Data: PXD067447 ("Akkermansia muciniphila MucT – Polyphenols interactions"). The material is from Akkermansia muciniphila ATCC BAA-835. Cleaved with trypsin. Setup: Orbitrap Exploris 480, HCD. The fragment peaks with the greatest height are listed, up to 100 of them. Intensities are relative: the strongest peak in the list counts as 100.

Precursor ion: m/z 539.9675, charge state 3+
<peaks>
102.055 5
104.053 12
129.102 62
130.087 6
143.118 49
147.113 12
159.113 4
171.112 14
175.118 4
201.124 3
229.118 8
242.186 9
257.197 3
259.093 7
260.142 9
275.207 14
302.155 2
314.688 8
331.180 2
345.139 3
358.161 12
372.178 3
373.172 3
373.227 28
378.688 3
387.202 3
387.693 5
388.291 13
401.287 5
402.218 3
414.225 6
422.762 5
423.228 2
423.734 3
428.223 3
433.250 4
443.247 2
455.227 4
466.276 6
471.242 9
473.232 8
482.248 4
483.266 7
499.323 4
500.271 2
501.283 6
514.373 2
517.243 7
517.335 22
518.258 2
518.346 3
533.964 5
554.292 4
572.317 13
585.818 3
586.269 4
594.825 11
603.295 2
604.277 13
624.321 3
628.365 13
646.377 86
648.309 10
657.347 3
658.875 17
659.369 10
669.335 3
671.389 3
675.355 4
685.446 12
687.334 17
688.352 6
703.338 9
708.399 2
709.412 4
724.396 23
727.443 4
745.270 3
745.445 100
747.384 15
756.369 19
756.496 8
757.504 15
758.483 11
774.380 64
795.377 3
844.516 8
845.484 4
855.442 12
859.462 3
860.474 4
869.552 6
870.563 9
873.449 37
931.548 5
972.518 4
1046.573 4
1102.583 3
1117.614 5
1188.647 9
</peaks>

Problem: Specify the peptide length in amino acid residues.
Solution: 15 amino acid residues.

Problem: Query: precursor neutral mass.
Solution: The neutral mass is 1616.881 Da, from (m/z − 1.00728) × 3.

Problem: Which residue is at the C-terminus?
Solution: It is lysine (K).

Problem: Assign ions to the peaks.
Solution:
147.113: y1
275.207: y2
388.291: y3
517.335: y4
646.377: y5
745.445: y6
373.227: y6 2+
844.516: y7
422.762: y7 2+
931.548: y8
466.276: y8 2+
1046.573: y9
1117.614: y10
1188.647: y11
594.825: y11 2+
658.875: y12 2+
724.396: y13 2+
483.266: y13 3+
171.112: b2
302.155: b3
501.283: b5
572.317: b6
774.380: b8
387.693: b8 2+
873.449: b9
972.518: b10
129.102: y1-H2O
130.087: y1-NH3
257.197: y2-H2O
499.323: y4-H2O
628.365: y5-H2O
314.688: y5-H2O 2+
727.443: y6-H2O
585.818: y11-H2O 2+
669.335: b7-H2O
756.369: b8-H2O
378.688: b8-H2O 2+
855.442: b9-H2O
428.223: b9-H2O 2+
143.118: a2
533.964: prec-H2O 3+
201.124: internal VE-CO
229.118: internal VE
242.186: internal LK
259.093: internal EE
260.142: internal MK
331.180: internal MKA
345.139: internal AADS
358.161: internal VEE
372.178: internal EEL
373.172: internal ADSV
402.218: internal MKAA
471.242: internal VEEL
500.271: internal EELK
102.055: imm. E
104.053: imm. M

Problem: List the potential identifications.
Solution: GIMKAADSVVEELKK
Match confidence: 99%
Probable second peptide in the scan: KFGGQEVIAGNIIIR [z=3] - y1 175.118, y3 401.287, y4 514.373, b8 859.462, y8 869.552